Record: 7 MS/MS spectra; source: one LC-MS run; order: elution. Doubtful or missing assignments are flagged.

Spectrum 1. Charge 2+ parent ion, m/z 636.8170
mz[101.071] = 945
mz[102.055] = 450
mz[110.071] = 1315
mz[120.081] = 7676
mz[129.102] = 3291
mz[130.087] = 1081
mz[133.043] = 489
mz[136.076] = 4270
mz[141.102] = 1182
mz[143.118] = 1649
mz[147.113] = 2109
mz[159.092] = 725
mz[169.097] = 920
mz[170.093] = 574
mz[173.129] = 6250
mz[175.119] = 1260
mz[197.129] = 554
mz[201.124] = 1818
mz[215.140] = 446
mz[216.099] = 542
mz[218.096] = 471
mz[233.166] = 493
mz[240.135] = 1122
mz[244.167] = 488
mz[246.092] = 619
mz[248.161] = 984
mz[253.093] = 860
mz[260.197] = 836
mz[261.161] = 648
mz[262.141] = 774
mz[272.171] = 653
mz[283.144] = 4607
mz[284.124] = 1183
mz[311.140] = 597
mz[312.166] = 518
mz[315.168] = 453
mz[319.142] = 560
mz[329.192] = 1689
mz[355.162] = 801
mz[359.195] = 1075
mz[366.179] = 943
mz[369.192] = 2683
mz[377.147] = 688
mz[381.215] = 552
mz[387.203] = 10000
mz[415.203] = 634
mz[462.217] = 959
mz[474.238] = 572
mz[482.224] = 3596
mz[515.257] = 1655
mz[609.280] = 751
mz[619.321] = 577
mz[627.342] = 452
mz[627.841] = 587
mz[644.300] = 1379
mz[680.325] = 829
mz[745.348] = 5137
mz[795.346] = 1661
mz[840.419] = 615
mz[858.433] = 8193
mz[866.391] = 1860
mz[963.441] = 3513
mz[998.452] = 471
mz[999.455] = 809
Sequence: FD[-18.0106]GILTEGEGPR (prob. 0.85); alternatively something else (prob. 0.15)
Chemical formula: C56H85N15O19
Calculated monoisotopic mass: 1271.6146 Da
Ion assignments: {"imm(E)": 102.055, "imm(F)": 120.081, "y1": 175.119, "y2": 272.171, "internal EGP": 284.124, "y3-NH3": 312.166, "y3": 329.192, "internal D[-18.0106]GIL": 381.215, "y5": 515.257, "y6": 644.300, "y7": 745.348, "y8-H2O": 840.419, "y8": 858.433}

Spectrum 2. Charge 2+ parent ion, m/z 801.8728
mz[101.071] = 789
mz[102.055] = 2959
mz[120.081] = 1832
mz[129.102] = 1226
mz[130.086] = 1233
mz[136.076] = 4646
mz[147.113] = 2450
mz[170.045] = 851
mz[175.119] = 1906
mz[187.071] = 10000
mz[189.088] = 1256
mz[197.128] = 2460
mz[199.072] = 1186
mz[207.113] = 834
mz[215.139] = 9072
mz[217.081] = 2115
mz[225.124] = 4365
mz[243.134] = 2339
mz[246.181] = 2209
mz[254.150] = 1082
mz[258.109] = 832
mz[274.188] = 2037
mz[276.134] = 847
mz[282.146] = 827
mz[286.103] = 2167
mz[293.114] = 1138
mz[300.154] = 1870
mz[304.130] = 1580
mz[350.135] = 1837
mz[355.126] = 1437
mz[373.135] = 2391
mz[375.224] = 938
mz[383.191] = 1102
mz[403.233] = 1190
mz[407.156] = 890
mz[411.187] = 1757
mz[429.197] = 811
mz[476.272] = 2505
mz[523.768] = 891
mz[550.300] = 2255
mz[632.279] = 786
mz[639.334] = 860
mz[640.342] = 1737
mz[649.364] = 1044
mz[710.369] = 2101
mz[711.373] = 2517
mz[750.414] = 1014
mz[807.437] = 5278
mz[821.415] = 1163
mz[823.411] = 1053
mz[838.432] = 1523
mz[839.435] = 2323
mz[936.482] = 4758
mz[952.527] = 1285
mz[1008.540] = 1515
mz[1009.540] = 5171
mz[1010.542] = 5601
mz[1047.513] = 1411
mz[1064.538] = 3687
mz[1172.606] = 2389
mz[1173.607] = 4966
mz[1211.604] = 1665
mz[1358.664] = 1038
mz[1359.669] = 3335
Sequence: DTSSFQEGTVFEVR picked at isotope +1 (prob. 0.90)
Chemical formula: C69H104N18O26
Calculated monoisotopic mass: 1600.7369 Da
Ion assignments: {"imm(Q)": 101.071, "imm(E)": 102.055, "imm(F)": 120.081, "y1": 175.119, "a2": 189.088, "b2-H2O": 199.072, "b2": 217.081, "y2": 274.188, "b3-H2O": 286.103, "b4-H2O": 373.135, "y3": 403.233, "y9-H2O++": 523.768, "y4": 550.300, "y5": 649.364, "y6": 750.414, "y7": 807.437, "y8": 936.482, "y9-NH3": 1047.513, "y9": 1064.538, "y10": 1211.604}

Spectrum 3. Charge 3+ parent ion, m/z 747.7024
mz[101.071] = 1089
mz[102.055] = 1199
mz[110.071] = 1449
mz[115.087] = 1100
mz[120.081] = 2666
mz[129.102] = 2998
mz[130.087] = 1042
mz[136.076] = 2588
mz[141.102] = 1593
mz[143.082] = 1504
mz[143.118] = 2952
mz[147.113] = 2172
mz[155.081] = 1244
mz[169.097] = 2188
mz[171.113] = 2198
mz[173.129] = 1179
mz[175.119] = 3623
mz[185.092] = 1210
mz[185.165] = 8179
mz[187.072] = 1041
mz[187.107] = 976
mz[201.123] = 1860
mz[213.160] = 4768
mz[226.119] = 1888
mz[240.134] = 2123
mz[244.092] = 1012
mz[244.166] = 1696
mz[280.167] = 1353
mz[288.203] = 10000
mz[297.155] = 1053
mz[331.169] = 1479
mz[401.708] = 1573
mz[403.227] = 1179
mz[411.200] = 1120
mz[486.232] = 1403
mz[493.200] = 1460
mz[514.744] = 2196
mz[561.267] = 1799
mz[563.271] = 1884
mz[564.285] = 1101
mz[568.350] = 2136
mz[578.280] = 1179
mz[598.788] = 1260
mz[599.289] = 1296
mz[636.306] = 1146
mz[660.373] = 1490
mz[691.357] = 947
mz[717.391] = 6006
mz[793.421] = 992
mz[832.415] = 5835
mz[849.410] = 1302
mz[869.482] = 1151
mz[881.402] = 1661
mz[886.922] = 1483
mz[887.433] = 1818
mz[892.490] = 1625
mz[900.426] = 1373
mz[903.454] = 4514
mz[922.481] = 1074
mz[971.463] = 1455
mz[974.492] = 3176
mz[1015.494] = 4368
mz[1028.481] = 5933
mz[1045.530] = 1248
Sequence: FGLGGEPGGGAAGPAAAADGGTVDLR (prob. 0.99)
Chemical formula: C95H149N29O34
Calculated monoisotopic mass: 2240.0822 Da
Cleavage: one end was not made by the enzyme
Ion assignments: {"imm(E)": 102.055, "imm(F)": 120.081, "y1": 175.119, "internal AGP": 226.119, "internal PAA": 240.134, "internal GGE": 244.092, "y2": 288.203, "internal AAGP": 297.155, "y3": 403.227, "internal PGGGAA": 411.200, "b6": 561.267, "y6": 660.373, "y7": 717.391, "y8": 832.415, "b11": 900.426, "y9": 903.454, "b12": 971.463, "y10": 974.492, "b13": 1028.481, "y11": 1045.530}

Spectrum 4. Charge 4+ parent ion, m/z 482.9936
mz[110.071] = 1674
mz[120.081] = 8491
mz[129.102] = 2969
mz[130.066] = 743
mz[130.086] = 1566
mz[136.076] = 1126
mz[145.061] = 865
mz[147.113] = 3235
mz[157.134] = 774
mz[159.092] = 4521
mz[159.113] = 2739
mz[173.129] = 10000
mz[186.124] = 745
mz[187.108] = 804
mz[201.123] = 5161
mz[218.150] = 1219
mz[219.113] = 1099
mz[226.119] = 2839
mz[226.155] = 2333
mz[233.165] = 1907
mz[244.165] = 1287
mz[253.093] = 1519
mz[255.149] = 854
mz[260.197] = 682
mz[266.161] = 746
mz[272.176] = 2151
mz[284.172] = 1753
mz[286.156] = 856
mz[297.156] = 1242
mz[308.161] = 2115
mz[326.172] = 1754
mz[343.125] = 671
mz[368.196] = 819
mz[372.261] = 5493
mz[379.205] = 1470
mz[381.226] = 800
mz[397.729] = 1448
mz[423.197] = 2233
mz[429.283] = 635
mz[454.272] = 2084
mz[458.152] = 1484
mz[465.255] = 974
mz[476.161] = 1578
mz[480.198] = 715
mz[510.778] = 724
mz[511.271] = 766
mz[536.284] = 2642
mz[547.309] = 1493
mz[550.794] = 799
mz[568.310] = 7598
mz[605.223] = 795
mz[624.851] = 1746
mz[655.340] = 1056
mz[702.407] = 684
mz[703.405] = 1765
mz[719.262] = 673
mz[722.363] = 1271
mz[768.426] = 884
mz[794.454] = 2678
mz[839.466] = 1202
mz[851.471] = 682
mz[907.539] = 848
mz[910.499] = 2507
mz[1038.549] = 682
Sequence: SGTDDFNVWIGLHDPKK (prob. 0.90)
Chemical formula: C87H129N23O27
Calculated monoisotopic mass: 1927.9428 Da
Cleavage: one end was not made by the enzyme
Ion assignments: {"imm(H)": 110.071, "imm(F)": 120.081, "y1-H2O": 129.102, "y1-NH3": 130.086, "b2": 145.061, "y1": 147.113, "imm(W)": 159.092, "b4-H2O": 343.125, "y3": 372.261, "y7++": 397.729, "internal GLHD": 423.197, "y8++": 454.272, "b5-H2O": 458.152, "b5": 476.161, "y9++": 547.309, "b6-H2O": 605.223, "b7-H2O": 719.262, "y7": 794.454, "y8": 907.539}

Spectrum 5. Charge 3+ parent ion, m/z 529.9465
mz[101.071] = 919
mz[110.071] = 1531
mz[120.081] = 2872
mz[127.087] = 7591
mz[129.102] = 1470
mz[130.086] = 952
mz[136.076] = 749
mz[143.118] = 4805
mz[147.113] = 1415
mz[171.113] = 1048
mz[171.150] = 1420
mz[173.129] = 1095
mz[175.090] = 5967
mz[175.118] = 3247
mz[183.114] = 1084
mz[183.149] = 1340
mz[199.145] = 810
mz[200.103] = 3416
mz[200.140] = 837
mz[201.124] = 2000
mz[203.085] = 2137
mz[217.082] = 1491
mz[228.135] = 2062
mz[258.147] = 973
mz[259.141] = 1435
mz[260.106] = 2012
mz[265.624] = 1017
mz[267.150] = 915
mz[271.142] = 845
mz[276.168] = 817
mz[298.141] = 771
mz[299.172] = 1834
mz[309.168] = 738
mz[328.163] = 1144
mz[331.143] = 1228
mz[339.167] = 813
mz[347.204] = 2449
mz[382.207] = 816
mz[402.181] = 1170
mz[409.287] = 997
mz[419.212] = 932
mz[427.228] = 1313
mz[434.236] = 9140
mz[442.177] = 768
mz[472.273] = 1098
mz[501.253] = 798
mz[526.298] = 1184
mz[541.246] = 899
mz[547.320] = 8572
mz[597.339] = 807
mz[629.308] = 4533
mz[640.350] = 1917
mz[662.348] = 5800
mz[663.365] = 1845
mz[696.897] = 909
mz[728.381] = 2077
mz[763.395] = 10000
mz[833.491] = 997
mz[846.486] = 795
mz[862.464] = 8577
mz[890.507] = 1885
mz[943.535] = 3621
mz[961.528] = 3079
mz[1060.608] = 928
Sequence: no reliable match

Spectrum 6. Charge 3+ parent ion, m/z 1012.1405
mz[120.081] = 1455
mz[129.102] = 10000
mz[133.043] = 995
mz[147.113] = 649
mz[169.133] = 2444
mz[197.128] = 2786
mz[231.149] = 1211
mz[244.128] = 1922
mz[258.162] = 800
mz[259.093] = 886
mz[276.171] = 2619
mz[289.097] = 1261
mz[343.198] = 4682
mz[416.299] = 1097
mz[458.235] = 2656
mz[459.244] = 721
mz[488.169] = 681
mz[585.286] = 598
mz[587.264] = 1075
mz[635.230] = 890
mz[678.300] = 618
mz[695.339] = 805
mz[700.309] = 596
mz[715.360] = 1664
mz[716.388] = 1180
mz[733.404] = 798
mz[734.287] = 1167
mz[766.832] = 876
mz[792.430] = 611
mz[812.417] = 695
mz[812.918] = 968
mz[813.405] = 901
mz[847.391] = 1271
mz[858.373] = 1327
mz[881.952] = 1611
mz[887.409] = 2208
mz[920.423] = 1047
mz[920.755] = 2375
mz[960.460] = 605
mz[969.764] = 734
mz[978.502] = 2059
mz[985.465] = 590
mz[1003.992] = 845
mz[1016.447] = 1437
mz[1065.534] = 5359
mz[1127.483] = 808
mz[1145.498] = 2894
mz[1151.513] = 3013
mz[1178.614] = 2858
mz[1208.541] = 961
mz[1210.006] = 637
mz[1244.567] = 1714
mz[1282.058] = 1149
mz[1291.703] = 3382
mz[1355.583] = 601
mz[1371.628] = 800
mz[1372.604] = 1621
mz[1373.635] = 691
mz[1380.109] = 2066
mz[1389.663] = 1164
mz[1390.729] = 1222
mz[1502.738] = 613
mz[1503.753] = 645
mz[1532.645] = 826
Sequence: KFPVFNPATEEELC[+57.0215]QVEEGDKEDVD[-18.0106]K (prob. 0.85); alternatively something else (prob. 0.15)
Chemical formula: C132H200N32O48S
Calculated monoisotopic mass: 3033.3913 Da
Ion assignments: {"imm(F)": 120.081, "y1-H2O": 129.102, "imm(C(cam))": 133.043, "y1": 147.113, "internal PV-CO": 169.133, "internal PV": 197.128, "y2": 244.128, "b2-H2O": 258.162, "internal EE": 259.093, "b2": 276.171, "internal C[+57.0215]Q": 289.097, "y3": 343.198, "y5": 587.264, "y12-NH3++": 678.300, "b12++": 695.339, "y6": 715.360, "b6-NH3": 716.388, "b6": 733.404, "y13++": 766.832, "y8": 887.409, "y9": 1016.447, "y10-H2O": 1127.483, "y10": 1145.498, "y20++": 1151.513, "y21++": 1208.541, "y11": 1244.567, "y22++": 1282.058, "y12-NH3": 1355.583, "y24-NH3++": 1371.628, "y12": 1372.604, "y24++": 1380.109, "b12": 1389.663, "b13": 1502.738, "b13 isotope": 1503.753, "y13": 1532.645}

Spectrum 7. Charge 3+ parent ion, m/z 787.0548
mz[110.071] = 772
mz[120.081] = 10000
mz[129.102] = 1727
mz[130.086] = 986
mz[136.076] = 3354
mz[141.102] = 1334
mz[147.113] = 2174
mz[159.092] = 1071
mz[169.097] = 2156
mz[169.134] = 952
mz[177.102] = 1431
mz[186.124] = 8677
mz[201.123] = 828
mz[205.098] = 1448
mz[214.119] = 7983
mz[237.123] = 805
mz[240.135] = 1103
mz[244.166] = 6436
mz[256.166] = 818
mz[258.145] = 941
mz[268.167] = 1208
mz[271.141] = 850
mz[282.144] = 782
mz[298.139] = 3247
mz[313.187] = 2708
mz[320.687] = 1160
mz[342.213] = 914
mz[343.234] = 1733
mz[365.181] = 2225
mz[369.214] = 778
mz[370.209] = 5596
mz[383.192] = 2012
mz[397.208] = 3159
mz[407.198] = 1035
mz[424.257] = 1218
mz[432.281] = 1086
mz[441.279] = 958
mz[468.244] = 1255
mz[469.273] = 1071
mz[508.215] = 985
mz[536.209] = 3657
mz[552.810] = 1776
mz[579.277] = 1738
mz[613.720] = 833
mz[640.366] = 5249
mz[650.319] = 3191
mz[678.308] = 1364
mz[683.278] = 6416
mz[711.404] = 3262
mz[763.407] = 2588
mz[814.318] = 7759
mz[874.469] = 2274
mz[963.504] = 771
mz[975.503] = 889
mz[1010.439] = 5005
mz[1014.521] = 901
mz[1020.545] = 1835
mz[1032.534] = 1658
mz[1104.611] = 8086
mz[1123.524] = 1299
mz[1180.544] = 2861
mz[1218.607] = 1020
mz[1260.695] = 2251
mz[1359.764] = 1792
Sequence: LN[-17.0265]DGH[+15.9949]FMPVLGFGTYAPAEVPK (prob. 0.75); alternatively something else (prob. 0.25)
Ion assignments: {"imm(H)": 110.071, "imm(F)": 120.081, "y1-H2O": 129.102, "y1-NH3": 130.086, "imm(Y)": 136.076, "internal AP-CO": 141.102, "y1": 147.113, "internal AP": 169.097, "internal GF-CO": 177.102, "internal GF": 205.098, "internal APA": 240.135, "y2": 244.166, "a3": 298.139, "y6++": 320.687, "y3": 343.234, "internal PAEV": 397.208, "a5": 508.215, "b5": 536.209, "y6": 640.366, "b6": 683.278, "y7": 711.404, "b7": 814.318, "y8": 874.469, "b9": 1010.439, "y10-H2O": 1014.521, "y10": 1032.534, "b10": 1123.524, "b11": 1180.544, "y12-H2O": 1218.607}

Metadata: Species listed for the study: Homo sapiens and Mus musculus. The study maps proteome and phosphoproteome remodeling in pancreatic islets of obese diabetic mice versus controls and in human islets chronically exposed to high glucose, to identify signaling nodes such as GSK3-PDX1 that control insulin secretion. Only one human islet run is present here. Experimental condition: material: pancreatic islets. Proteins were subjected to digestion with trypsin. Which instrument and fragmentation? Q Exactive and HCD.